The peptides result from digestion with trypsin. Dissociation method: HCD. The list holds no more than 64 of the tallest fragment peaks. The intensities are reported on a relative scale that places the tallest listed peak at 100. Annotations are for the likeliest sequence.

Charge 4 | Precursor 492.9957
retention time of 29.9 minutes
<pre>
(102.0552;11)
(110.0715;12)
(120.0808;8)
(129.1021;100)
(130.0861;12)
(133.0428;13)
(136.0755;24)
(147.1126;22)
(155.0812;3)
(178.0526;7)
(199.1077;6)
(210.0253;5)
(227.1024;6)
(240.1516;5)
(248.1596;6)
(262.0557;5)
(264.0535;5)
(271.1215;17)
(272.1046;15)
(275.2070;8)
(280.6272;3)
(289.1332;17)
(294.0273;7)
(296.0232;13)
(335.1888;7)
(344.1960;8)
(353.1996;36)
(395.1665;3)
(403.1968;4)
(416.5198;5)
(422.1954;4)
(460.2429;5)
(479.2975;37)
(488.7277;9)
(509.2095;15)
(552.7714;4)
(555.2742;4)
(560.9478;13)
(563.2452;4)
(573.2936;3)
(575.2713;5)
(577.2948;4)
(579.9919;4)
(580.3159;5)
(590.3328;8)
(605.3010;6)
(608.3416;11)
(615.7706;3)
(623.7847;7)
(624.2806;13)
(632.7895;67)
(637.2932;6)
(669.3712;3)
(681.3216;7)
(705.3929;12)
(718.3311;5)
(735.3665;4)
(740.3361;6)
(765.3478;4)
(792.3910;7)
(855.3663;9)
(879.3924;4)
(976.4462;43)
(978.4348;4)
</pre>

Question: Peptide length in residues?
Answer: It contains 16 residues.

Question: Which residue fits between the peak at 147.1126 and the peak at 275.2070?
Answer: Observed difference: 128.0944. Matching residue: lysine (K). Residue mass: 128.0950.

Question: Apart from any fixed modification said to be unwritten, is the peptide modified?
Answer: Yes, report carbamidomethylation on C1.

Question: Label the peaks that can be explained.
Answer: 102.0552 immonium E, 120.0808 immonium F, 129.1021 y1-H2O+, 130.0861 y1-NH3+, 133.0428 a1+, 136.0755 immonium Y, 147.1126 y1+, 199.1077 int(PE-CO), 227.1024 int(PE), 240.1516 y4++, 271.1215 b2-H2O+, 272.1046 b2-NH3+, 275.2070 y2+, 289.1332 b2+, 344.1960 y6-H2O++, 353.1996 y6++, 422.1954 b10+++, 479.2975 y4+, 560.9478 y14+++, 575.2713 b9++, 590.3328 y5-H2O+, 608.3416 y5+, 623.7847 b10-H2O++, 624.2806 b10-NH3++, 632.7895 b10++, 681.3216 b11++, 705.3929 y6+, 735.3665 y12++, 765.3478 b13-H2O++, 792.3910 y13++

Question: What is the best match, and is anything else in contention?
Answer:
#1 C[Carbamidomethyl]KPNQTRTYDPEGFKK: almost certain
Probable second peptide in the scan: HEQNIDC[Carbamidomethyl]GGGYVK (3+, m/z 492.89): 395.1665 b3+, 509.2095 b4+, 740.3361 y7+, 855.3663 y8+